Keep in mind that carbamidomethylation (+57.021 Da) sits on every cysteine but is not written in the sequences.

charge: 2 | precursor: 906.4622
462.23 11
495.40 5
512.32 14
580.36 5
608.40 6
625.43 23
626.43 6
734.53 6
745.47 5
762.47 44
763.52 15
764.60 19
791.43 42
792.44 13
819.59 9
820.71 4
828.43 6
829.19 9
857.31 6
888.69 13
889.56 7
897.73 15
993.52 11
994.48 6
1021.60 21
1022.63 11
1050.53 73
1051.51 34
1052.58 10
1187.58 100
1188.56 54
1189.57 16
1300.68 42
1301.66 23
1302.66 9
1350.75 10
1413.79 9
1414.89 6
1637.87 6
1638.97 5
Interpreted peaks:
462.23	y4
495.40	b5-NH3
512.32	b5
608.40	b6-NH3
625.43	b6
626.43	b6 isotope
734.53	a7
745.47	b7-NH3
762.47	b7
763.52	b7 isotope
764.60	y14++
791.43	y7
792.44	y7 isotope
819.59	b8 or b16++
828.43	y15++
857.31	y16++
888.69	b9-H2O
897.73	parent-H2O++
993.52	y9
994.48	y9 isotope
1021.60	b10
1022.63	b10 isotope
1050.53	y10
1051.51	y10 isotope
1187.58	y11
1188.56	y11 isotope
1300.68	y12
1301.66	y12 isotope
1350.75	b13
1413.79	y13
1414.89	y13 isotope
Plausible peptides: {"VGKNIIHGSDSLESAER": "99%"}
Modifications: none
Elemental formula: C75H126N24O28
Mass error: -4.1 ppm
Explained intensity: 90%
Cleavages seen: 10 of 16
Protein: Nucleoside diphosphate kinase (ndk, P31103)
Termini: one end was not made by the enzyme
Stretches of unproven order: S9-D10, S11-E13, S14-R17

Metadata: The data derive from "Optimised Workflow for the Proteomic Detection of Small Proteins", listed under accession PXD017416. The sample was taken from Bacillus subtilis subsp. subtilis str. 168. The sample: strain: 168 trp+; material: cells (intracellular proteins); extract: Arg-C digest; method: LTQ Orbitrap Elite, CID. Which fragmentation method? CID. Fragment masses are of low resolution, good to about 0.5 m/z.